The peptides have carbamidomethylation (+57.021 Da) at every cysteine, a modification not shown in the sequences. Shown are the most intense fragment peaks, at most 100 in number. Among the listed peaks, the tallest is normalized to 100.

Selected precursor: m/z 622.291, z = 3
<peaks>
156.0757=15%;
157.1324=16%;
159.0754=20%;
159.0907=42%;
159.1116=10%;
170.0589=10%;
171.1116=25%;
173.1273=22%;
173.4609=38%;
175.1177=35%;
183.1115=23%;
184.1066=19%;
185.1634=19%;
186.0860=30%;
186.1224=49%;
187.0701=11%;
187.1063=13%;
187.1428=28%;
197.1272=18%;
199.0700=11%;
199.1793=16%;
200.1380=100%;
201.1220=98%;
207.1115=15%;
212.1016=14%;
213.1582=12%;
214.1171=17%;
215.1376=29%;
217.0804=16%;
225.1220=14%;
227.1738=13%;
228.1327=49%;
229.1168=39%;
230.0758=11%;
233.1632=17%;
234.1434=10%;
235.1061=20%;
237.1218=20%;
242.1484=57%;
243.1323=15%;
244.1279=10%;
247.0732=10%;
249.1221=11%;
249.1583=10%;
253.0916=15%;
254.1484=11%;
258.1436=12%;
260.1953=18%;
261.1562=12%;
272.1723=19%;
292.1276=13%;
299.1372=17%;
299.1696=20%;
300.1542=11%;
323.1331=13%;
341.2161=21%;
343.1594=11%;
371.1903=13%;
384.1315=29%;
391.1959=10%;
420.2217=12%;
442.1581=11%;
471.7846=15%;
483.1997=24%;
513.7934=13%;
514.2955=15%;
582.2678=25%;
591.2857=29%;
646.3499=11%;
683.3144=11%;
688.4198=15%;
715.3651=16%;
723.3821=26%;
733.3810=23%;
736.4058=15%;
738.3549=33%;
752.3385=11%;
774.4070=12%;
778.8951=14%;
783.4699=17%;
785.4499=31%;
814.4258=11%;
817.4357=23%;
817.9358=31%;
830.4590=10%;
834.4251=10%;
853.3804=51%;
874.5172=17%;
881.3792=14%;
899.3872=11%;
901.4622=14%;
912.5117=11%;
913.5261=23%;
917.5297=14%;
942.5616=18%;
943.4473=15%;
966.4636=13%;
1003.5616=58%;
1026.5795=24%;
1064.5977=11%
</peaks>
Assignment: DHMVVTSELDFGNSWK
Chance of being right: 99%
Monoisotopic mass: 1863.8461 Da
Intensity explained: 15%
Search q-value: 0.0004
Identified fragments:
* 420.2217 = y3
* 591.2857 = y5
* 738.3549 = y6
* 853.3804 = y7
* 966.4636 = y8
* 253.0916 = b2
* 384.1315 = b3
* 483.1997 = b4
* 582.2678 = b5
* 683.3144 = b6
* 899.3872 = b8
* 752.3385 = b7-H2O
* 881.3792 = b8-H2O
* 159.0907 = W immonium

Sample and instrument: Fecal and culture pellets lysed in SDS/DTT with sonication, TCA/acetone precipitation, urea resolubilisation, iodoacetamide alkylation, FASP trypsin digestion, desalting; spike-in mixes analysed by nanoLC-MS/MS (XSelect CSH C18) on Orbitrap Fusion in DDA mode. Conditions of this sample: organism: mouse gut microbiome with Escherichia coli spike-in; material: feces peptides spiked with E. coli peptides; treatment: 13C-labeled E. coli peptide spike-in; dose: 50 atom% 13C. Proteolysis: trypsin. Precursors were fragmented using HCD; instrument: Orbitrap Fusion.